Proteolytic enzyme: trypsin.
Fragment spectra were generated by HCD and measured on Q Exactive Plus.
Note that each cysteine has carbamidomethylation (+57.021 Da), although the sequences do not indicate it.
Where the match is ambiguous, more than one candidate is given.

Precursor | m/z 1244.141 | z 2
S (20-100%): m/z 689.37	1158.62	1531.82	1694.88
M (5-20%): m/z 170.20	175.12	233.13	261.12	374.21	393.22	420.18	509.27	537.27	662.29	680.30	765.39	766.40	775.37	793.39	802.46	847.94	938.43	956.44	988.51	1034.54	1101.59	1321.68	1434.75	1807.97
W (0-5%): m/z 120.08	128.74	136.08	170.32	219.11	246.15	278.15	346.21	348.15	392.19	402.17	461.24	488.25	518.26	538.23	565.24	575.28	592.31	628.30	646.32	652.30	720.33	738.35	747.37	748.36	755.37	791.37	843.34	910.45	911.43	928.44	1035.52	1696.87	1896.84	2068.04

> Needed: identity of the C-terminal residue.
R = arginine.

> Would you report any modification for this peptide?
No, there is none to report.

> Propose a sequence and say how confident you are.
FAGGSPYIYPLYGLGELPQAFAR [0.99]

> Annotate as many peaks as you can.
| m/z | ion |
|---|---|
| 120.08 | imm F |
| 136.08 | imm Y |
| 175.12 | y1 |
| 219.11 | b2 |
| 233.13 | internal-PY-CO |
| 246.15 | y2 |
| 261.12 | internal-PY |
| 348.15 | internal-SPY |
| 374.21 | internal-PYI |
| 392.19 | a5 |
| 393.22 | y3 |
| 402.17 | b5-H2O |
| 420.18 | b5 |
| 461.24 | internal-SPYI |
| 537.27 | internal-PYIY |
| 652.30 | a7 |
| 662.29 | b7-H2O |
| 680.30 | b7 |
| 689.37 | y6 |
| 765.39 | a8 |
| 775.37 | b8-H2O |
| 793.39 | b8 |
| 802.46 | y7 |
| 847.94 | y15^2 |
| 938.43 | b9-H2O |
| 956.44 | b9 |
| 988.51 | y9 |
| 1034.54 | y18^2 |
| 1101.59 | y10 |
| 1158.62 | y11 |
| 1321.68 | y12 |
| 1531.82 | y14 |
| 1694.88 | y15 |
| 1807.97 | y16 |

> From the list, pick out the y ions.
y1, y2, y3, y6, y7, y9, y10, y11, y12, y14, y15, y16 and y18.

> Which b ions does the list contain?
b2, b5, b7, b8 and b9.

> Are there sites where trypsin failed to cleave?
No missed sites.